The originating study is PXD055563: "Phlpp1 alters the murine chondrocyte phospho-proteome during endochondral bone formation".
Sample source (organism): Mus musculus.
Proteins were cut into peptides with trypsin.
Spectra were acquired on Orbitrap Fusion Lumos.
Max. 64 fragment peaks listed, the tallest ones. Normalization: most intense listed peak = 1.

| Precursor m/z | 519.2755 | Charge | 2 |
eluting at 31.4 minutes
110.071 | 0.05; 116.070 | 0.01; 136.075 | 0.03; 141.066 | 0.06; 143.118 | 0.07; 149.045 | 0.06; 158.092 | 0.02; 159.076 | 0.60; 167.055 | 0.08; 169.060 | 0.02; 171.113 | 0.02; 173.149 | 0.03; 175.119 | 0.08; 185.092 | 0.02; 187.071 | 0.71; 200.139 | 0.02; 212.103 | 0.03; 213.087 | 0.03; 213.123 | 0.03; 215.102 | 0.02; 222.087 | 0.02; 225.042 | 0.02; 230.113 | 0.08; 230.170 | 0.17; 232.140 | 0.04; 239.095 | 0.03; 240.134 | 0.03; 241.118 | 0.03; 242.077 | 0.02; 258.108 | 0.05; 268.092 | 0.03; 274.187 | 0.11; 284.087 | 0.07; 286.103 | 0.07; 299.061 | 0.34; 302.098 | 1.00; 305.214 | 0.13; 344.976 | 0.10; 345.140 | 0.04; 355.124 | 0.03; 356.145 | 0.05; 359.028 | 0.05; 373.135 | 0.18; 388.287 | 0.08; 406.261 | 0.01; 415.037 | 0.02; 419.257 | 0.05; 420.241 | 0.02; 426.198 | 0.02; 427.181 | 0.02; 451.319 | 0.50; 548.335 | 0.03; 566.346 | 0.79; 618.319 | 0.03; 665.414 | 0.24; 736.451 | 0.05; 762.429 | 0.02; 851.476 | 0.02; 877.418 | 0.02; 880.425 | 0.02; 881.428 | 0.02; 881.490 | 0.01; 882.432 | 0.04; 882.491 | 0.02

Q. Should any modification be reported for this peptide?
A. Yes. On the peptide: a TMTpro tag on K7.

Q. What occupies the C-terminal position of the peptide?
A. That is lysine (K).

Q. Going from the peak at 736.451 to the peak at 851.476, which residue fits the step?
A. The step is 115.025; aspartate (D) has residue mass 115.027 and matches it.

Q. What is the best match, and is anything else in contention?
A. DADAVDK[TMTpro], probability 0.98

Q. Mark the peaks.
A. int. AV-CO (143.118) | a2 (159.076) | b2-H2O (169.060) | int. AV (171.113) | b2 (187.071) | int. VD (215.102) | int. ADA (258.108) | b3-H2O (284.087) | b3 (302.098) | intact tag (305.214) | a4 (345.140) | b4-H2O (355.124) | b4 (373.135) | y1 (451.319) | y2-H2O (548.335) | y2 (566.346) | y3 (665.414) | y4 (736.451) | y5 (851.476)

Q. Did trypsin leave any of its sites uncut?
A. None present.

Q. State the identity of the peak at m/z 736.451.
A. m/z 736.451 represents y4, namely the last 4 residues (AVDK), charge 1+.